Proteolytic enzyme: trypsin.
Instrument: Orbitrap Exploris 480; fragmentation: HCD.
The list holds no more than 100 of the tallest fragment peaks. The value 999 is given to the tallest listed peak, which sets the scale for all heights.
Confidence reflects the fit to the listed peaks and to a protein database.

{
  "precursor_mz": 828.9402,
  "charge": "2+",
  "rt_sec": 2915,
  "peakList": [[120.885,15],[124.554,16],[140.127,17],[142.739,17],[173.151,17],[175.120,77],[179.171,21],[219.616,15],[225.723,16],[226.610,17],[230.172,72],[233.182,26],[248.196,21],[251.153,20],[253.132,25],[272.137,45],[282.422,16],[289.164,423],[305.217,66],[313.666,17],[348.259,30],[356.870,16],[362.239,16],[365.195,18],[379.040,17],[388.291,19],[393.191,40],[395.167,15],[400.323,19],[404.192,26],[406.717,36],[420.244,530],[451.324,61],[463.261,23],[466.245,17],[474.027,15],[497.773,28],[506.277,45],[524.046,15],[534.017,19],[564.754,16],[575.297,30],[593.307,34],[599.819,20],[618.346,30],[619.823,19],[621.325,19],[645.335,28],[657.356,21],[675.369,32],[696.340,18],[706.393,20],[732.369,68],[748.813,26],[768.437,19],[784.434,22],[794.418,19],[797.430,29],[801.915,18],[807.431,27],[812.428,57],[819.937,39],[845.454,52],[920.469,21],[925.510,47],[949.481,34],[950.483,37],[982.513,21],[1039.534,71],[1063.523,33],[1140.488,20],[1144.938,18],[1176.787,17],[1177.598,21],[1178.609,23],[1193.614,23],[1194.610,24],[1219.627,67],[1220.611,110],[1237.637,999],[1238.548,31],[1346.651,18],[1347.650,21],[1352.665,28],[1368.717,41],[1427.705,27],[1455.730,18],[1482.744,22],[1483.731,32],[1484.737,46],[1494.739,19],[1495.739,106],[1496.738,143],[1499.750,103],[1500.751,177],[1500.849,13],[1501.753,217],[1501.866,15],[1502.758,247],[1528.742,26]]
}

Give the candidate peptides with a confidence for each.
[TMTpro]-DPTGHLSLQDNR - 0.99

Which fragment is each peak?
* 175.120 = y1
* 251.153 = int(HL)
* 272.137 = y2-NH3
* 289.164 = y2
* 305.217 = cleaved tag
* 393.191 = int(PTGH)
* 404.192 = y3
* 420.244 = b1
* 463.261 = b6++
* 497.773 = b7-H2O++
* 506.277 = int(PTGHL)
* 593.307 = int(PTGHLS)
* 618.346 = b3
* 645.335 = y5
* 657.356 = b4-H2O
* 675.369 = b4
* 732.369 = y6
* 784.434 = a5
* 794.418 = b5-H2O
* 812.428 = b5
* 819.937 = parent-H2O++
* 845.454 = y7
* 925.510 = b6
* 982.513 = y8
* 1039.534 = y9
* 1219.627 = y11-H2O
* 1220.611 = y11-NH3
* 1237.637 = y11
* 1368.717 = b10